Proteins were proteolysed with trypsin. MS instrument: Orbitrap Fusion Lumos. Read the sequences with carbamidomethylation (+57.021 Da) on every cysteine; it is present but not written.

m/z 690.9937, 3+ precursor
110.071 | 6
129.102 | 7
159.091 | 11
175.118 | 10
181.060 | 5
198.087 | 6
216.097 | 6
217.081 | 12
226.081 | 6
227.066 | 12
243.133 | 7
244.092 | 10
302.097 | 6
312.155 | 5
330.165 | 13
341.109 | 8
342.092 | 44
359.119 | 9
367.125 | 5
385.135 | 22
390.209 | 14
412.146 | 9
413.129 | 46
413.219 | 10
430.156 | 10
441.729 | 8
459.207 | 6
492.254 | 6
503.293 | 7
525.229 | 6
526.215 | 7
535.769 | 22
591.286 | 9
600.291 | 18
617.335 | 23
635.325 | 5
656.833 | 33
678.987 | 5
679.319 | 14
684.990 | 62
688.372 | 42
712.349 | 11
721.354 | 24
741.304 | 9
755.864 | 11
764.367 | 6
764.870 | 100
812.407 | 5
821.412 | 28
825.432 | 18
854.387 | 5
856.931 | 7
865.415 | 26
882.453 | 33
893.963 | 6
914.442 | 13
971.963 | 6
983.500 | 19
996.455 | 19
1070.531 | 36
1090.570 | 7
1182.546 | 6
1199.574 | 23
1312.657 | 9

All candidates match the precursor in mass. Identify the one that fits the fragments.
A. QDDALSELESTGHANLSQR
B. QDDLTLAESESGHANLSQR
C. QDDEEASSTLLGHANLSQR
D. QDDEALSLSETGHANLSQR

A, that is, QDDALSELESTGHANLSQR.

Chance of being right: 99%
Assignments: imm(H) = 110.071, y1+ = 175.118, a2+ = 216.097, int(SE) = 217.081, b2-H2O+ = 226.081, b2-NH3+ = 227.066, int(EL) = 243.133, b2+ = 244.092, int(DDA) = 302.097, int(LSE-H2O) = 312.155, int(LSE) = 330.165, b3-H2O+ = 341.109, b3-NH3+ = 342.092, b3+ = 359.119, y3+ = 390.209, b4-H2O+ = 412.146, b4-NH3+ = 413.129, y7++ = 413.219, b4+ = 430.156, y8++ = 441.729, int(SELE) = 459.207, y9++ = 492.254, y4+ = 503.293, b5-H2O+ = 525.229, b5-NH3+ = 526.215, y10++ = 535.769, y11-H2O++ = 591.286, y11++ = 600.291, y5+ = 617.335, y12++ = 656.833, parent-H2O+++ = 684.990, y6+ = 688.372, y13-H2O++ = 712.349, y13++ = 721.354, b7-H2O+ = 741.304, y14-H2O++ = 755.864, y14++ = 764.870, y15-H2O++ = 812.407, y15++ = 821.412, y7+ = 825.432, b8-H2O+ = 854.387, y16++ = 856.931, y8+ = 882.453, y17++ = 914.442, y18++ = 971.963, y9+ = 983.500, y10+ = 1070.531, y11-NH3+ = 1182.546, y11+ = 1199.574, y12+ = 1312.657